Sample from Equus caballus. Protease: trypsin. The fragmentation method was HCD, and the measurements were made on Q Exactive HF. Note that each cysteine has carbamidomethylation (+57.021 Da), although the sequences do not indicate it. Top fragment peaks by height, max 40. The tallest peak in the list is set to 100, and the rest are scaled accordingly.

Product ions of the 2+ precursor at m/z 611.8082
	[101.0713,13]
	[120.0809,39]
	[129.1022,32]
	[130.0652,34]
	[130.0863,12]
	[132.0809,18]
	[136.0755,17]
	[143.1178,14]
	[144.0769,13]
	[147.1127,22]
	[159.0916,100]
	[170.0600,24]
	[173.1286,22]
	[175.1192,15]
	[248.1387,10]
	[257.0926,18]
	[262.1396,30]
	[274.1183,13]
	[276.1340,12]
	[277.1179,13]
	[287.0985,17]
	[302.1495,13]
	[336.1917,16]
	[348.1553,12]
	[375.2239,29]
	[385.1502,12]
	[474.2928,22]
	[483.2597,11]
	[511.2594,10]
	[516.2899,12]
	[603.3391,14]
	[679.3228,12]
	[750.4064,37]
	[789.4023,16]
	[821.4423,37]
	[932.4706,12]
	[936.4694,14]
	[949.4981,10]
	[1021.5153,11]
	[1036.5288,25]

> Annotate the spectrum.
101.0713 (immonium Q) | 120.0809 (immonium F) | 129.1022 (y1-H2O) | 130.0863 (y1-NH3) | 147.1127 (y1) | 159.0916 (immonium W) | 262.1396 (y2) | 274.1183 (b2) | 277.1179 (int(FE)) | 348.1553 (int(AFE)) | 375.2239 (y3) | 385.1502 (b3-NH3) | 474.2928 (y4) | 603.3391 (y5) | 750.4064 (y6) | 821.4423 (y7) | 932.4706 (y8-NH3) | 949.4981 (y8) | 1036.5288 (y9)

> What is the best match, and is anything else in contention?
WSQAFEVLDK, 99%

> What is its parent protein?
Probable serine carboxypeptidase CPVL (CPVL, F6R5V4), residues 366 to 375 (shared; other genes: 1).

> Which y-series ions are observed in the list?
y1, y2, y3, y4, y5, y6, y7, y8 and y9.

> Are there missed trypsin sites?
It has none.

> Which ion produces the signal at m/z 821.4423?
m/z 821.4423, ion y7, the last 7 residues (AFEVLDK), charge 1+.